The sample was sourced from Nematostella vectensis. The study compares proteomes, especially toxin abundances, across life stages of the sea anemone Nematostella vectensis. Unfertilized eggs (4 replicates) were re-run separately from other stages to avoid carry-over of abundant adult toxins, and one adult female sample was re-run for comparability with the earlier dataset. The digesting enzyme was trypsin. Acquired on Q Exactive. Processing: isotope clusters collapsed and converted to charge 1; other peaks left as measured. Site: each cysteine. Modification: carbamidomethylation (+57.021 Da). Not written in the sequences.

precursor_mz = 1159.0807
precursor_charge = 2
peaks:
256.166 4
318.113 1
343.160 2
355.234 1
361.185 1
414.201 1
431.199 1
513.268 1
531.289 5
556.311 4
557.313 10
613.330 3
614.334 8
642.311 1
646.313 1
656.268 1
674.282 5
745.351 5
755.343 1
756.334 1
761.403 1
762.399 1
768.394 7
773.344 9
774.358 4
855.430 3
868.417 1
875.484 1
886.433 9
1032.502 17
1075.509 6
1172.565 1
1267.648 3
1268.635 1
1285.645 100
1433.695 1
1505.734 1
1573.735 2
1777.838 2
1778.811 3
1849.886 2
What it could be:
  GVVVLAGTDAGETTTQ(deam)GLDGLGER - toss-up
  GVVVLAGTDAGETTTQGLDGLGER selected as M+1 - long shot
Deamidation and a 13C precursor both add about 1 Da.
Assigned peaks under the best match:
| m/z | ion |
|---|---|
| 531.289 | y5 |
| 256.166 | b3 |
| 1778.811 | y18 |
| 355.234 | b4 |
| 361.185 | y3 |
| 646.313 | y6 |